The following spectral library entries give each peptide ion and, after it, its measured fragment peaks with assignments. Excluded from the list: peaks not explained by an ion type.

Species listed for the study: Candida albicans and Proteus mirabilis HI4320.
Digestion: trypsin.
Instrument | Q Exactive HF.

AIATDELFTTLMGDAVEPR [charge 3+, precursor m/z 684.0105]
120.081	28	Imm-F
145.097	4	int. AT-CO
157.133	69	a2
158.092	7	y1-NH3
173.092	4	int. AT
175.119	22	y1
185.129	33	b2
187.144	6	int. TL-CO
189.069	3	int. MG
215.139	4	int. TL
217.081	8	int. TD
243.133	4	int. EL
244.092	5	int. GDA
245.077	10	int. DE
255.145	25	y2-NH3
256.165	6	b3
272.172	100	y2
304.098	7	int. MGD
343.160	4	int. GDAV
346.126	9	int. TDE
358.161	10	int. DEL
375.133	4	int. MGDA
401.214	14	y3
417.161	9	int. ATDE
459.209	8	int. TDEL
500.283	14	y4
571.319	46	y5
583.269	6	b6-H2O
601.279	8	b6
686.349	16	y6
714.364	6	b7
743.368	65	y7
874.408	45	y8
987.488	8	y9
1336.661	3	y12
Match probability: 99%

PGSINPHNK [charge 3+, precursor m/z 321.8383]
127.087	36	a2
129.102	50	y1-H2O
130.086	22	y1-NH3
147.113	17	y1
155.081	77	b2
224.102	49	b3-H2O
242.113	100	b3
244.131	19	y2-NH3
261.155	88	y2
305.160	22	y5^2
349.162	26	int. NPH
381.189	17	y3-NH3
398.214	95	y3
452.218	10	b5-NH3
477.258	13	y4-H2O
495.266	59	y4
592.286	11	y5-NH3
Match probability: 99%

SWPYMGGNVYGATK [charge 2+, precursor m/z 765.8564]
129.102	44	y1-H2O
130.086	28	y1-NH3
136.076	100	Imm-Y
147.113	43	y1
159.091	26	Imm-W
246.124	88	a2
274.118	49	b2
376.219	69	y4
539.279	45	y5
752.391	35	y7
866.436	55	y9
997.479	52	y10
1160.547	34	y11
Match probability: 99%